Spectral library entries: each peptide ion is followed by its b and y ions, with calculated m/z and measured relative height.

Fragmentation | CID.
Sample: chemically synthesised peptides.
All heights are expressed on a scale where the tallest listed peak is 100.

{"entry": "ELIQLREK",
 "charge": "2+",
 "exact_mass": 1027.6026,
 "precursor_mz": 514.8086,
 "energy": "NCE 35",
 "mz": [147.113, 243.134, 276.155, 337.203, 356.218, 393.745, 432.257, 441.756, 450.287, 484.277, 545.341, 597.361, 673.399, 753.462, 786.483, 882.504, 899.567],
 "intensity": [2, 36, 6, 8, 9, 70, 34, 1, 50, 8, 59, 5, 100, 13, 57, 29, 2],
 "ion": ["y1", "b2", "y2", "y5^2+", "b3", "y6^2+", "y3", "b7^2+", "y7^2+", "b4", "y4", "b5", "y5", "b6", "y6", "b7", "y7"]}

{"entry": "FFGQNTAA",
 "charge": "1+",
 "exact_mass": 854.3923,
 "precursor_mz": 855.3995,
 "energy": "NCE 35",
 "mz": [295.144, 376.183, 480.224, 504.241, 561.263, 594.267, 695.315, 708.331, 766.352],
 "intensity": [2, 2, 14, 4, 14, 22, 40, 5, 100],
 "ion": ["b2", "y4", "b4", "y5", "y6", "b5", "b6", "y7", "b7"]}

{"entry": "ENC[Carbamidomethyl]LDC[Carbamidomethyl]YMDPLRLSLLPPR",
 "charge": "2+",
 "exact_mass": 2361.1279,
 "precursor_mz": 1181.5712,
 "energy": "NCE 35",
 "mz": [369.224, 482.309, 581.377, 595.393, 632.234, 682.425, 792.265, 795.509, 865.958, 923.471, 955.328, 980.013, 1060.028, 1086.369, 1117.050, 1161.747, 1201.396, 1276.774, 1567.634, 1993.918],
 "intensity": [5, 2, 45, 1, 1, 3, 1, 7, 91, 3, 3, 2, 3, 3, 17, 100, 6, 1, 1, 4],
 "ion": ["y3", "y4", "y10^2+", "y5", "b5", "y6", "b6", "y7", "y14^2+", "y15^2+", "b7", "y16^2+", "y17^2+", "b8", "y18^2+", "y10", "b9", "y11", "b12", "b16"]}

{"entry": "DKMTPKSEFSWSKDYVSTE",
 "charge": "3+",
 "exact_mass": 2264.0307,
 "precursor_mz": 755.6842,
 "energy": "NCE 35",
 "mz": [244.129, 249.108, 336.140, 375.170, 459.223, 476.217, 557.756, 573.270, 576.274, 598.272, 601.272, 669.313, 674.806, 701.365, 713.299, 739.328, 776.877, 782.844, 788.397, 834.390, 841.394, 846.891, 895.418, 915.922, 917.440, 928.426, 945.941, 965.456, 1008.972, 1011.462, 1059.496, 1064.508, 1114.505, 1151.540, 1201.537],
 "intensity": [1, 4, 5, 2, 2, 8, 2, 2, 1, 2, 2, 9, 2, 4, 9, 3, 1, 2, 1, 8, 5, 1, 7, 17, 4, 11, 7, 100, 59, 26, 37, 2, 4, 3, 2],
 "ion": ["b2", "y2", "y3", "b3", "b8^2+", "b4", "y9^2+", "b5", "b10^2+", "y5", "y10^2+", "b11^2+", "y11^2+", "b6", "y6", "y12^2+", "b13^2+", "y13^2+", "b7", "b14^2+", "y7", "y14^2+", "y15^2+", "b15^2+", "b8", "y8", "y16^2+", "b16^2+", "b17^2+", "y17^2+", "b18^2+", "b9", "y9", "b10", "y10"]}

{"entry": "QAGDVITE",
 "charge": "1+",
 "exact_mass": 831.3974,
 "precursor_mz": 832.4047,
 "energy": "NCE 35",
 "mz": [362.192, 372.151, 461.261, 471.220, 584.304, 633.309, 685.352, 704.346],
 "intensity": [7, 12, 4, 44, 100, 11, 44, 4],
 "ion": ["y3", "b4", "y4", "b5", "b6", "y6", "b7", "y7"]}

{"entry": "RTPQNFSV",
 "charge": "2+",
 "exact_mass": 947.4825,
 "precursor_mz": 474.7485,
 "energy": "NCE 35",
 "mz": [205.118, 258.156, 299.159, 352.187, 372.693, 416.209, 466.230, 483.267, 597.310, 691.341, 744.379, 831.411],
 "intensity": [29, 9, 1, 7, 22, 100, 58, 9, 13, 12, 60, 28],
 "ion": ["y2", "b2", "b5^2+", "y3", "b6^2+", "b7^2+", "y4", "b4", "b5", "y6", "b6", "b7"]}

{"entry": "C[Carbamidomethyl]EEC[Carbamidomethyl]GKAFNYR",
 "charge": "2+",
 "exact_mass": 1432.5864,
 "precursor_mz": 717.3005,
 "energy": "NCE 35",
 "mz": [290.081, 338.182, 399.716, 418.157, 419.123, 452.225, 508.243, 572.764, 579.154, 599.294, 636.175, 637.285, 670.331, 764.270, 798.426, 835.307, 855.447, 982.376, 1015.478, 1096.419, 1144.520, 1259.482],
 "intensity": [17, 10, 3, 3, 22, 24, 20, 44, 10, 51, 5, 10, 100, 10, 17, 14, 56, 12, 54, 5, 32, 5],
 "ion": ["b2", "y2", "y6^2+", "b7^2+", "b3", "y3", "y8^2+", "y9^2+", "b4", "y4", "b5", "y10^2+", "y5", "b6", "y6", "b7", "y7", "b8", "y8", "b9", "y9", "b10"]}

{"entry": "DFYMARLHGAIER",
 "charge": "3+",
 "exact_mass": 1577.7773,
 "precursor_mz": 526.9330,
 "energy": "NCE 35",
 "mz": [175.119, 244.645, 263.103, 341.685, 398.227, 417.246, 426.166, 449.218, 476.278, 511.796, 517.747, 545.304, 546.258, 557.206, 577.317, 581.777, 628.244, 638.319, 658.848, 682.363, 702.840, 784.345, 795.447, 897.429],
 "intensity": [7, 2, 11, 3, 2, 3, 8, 2, 6, 25, 8, 21, 9, 2, 52, 4, 3, 2, 100, 4, 15, 2, 1, 5],
 "ion": ["y1", "y4^2+", "b2", "y6^2+", "y7^2+", "y3", "b3", "b7^2+", "y8^2+", "y9^2+", "b8^2+", "y5", "b9^2+", "b4", "y10^2+", "b10^2+", "b5", "b11^2+", "y11^2+", "y6", "b12^2+", "b6", "y7", "b7"]}

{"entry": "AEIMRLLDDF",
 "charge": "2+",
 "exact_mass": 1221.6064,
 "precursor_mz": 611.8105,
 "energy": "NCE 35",
 "mz": [201.087, 281.113, 314.171, 396.140, 414.244, 445.212, 455.229, 471.758, 509.224, 511.771, 529.271, 576.292, 601.313, 622.308, 714.397, 778.409, 827.481, 909.450, 942.508, 1022.534, 1057.535],
 "intensity": [8, 13, 9, 25, 5, 4, 3, 4, 11, 25, 66, 5, 14, 6, 15, 14, 100, 19, 30, 18, 20],
 "ion": ["b2", "y2", "b3", "y3", "b7^2+", "b4", "y7^2+", "b8^2+", "y4", "y8^2+", "b9^2+", "y9^2+", "b5", "y5", "b6", "y6", "b7", "y7", "b8", "y8", "b9"]}

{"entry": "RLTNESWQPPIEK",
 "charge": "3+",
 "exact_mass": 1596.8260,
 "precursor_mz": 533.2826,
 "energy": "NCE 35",
 "mz": [276.155, 292.176, 351.182, 356.205, 371.240, 444.222, 449.245, 485.283, 486.292, 492.761, 508.251, 556.778, 583.345, 614.326, 661.846, 701.358, 711.404, 726.367, 887.437, 897.483, 1015.496],
 "intensity": [2, 18, 4, 6, 1, 33, 19, 4, 5, 3, 60, 2, 100, 11, 3, 24, 25, 9, 8, 5, 6],
 "ion": ["y2", "y5^2+", "b6^2+", "y6^2+", "b3", "b7^2+", "y7^2+", "b4", "y4", "y8^2+", "b8^2+", "b9^2+", "y5", "b5", "b11^2+", "b6", "y6", "b12^2+", "b7", "y7", "b8"]}

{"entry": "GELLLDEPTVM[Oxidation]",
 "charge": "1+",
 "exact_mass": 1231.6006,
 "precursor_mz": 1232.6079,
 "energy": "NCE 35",
 "mz": [463.222, 526.324, 592.265, 641.350, 707.292, 770.393, 820.376, 867.446, 933.460, 968.494, 1046.544, 1067.562],
 "intensity": [52, 2, 7, 3, 4, 12, 8, 2, 7, 9, 5, 100],
 "ion": ["y4", "b5", "y5", "b6", "y6", "b7", "y7", "b8", "y8", "b9", "y9", "b10"]}